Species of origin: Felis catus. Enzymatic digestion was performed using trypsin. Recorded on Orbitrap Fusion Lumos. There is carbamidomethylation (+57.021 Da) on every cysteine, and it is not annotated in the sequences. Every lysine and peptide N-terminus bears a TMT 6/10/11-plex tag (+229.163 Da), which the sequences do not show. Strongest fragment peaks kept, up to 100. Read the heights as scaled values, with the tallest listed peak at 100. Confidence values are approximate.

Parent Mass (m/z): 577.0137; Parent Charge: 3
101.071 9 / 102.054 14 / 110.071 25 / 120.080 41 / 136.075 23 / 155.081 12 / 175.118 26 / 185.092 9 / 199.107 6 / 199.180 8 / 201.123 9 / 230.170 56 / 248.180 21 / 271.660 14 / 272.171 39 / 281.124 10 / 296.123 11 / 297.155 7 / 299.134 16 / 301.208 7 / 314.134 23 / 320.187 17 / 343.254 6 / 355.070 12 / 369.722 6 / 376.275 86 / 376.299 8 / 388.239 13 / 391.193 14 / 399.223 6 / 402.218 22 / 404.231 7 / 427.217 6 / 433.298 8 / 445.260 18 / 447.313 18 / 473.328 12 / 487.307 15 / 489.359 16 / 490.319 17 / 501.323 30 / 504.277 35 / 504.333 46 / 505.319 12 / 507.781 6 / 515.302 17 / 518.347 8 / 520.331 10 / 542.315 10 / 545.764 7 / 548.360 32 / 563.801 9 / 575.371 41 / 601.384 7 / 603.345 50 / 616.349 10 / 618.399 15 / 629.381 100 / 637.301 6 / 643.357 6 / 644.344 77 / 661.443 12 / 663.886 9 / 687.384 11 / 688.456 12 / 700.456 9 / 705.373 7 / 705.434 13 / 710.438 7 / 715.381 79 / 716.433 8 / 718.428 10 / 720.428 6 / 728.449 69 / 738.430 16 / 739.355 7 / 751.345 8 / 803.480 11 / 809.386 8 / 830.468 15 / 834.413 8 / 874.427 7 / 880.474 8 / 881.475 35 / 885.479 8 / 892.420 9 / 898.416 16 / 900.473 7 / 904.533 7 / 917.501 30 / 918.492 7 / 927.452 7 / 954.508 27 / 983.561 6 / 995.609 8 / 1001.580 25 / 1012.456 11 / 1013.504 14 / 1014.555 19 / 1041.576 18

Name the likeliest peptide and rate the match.
SAIQVPTDLAQK
Estimated confidence: 0.99

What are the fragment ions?
  629.38 b_4
  376.28 y_1
  728.45 b_5
  230.17 whole tag
  504.33 y_2
  575.37 y_3
  501.32 b_3
  1001.58 y_7
  314.13 internal PTD
  1041.58 b_8
  487.31 y_2-NH3
  388.24 b_2
  473.33 a_3
  688.46 y_4
  803.48 y_5
  296.12 internal PTD-H2O
  542.32 y_8-NH3(2+)
  101.07 Q immonium
  700.46 a_5
  904.53 y_6
  710.44 b_5-H2O
  601.38 a_4
  427.22 internal PTDL

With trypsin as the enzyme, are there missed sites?
Missed cleavages: none.

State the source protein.
RAB33B, member RAS oncogene family (RAB33B, A0ABI7VRR4), residues 413 to 424.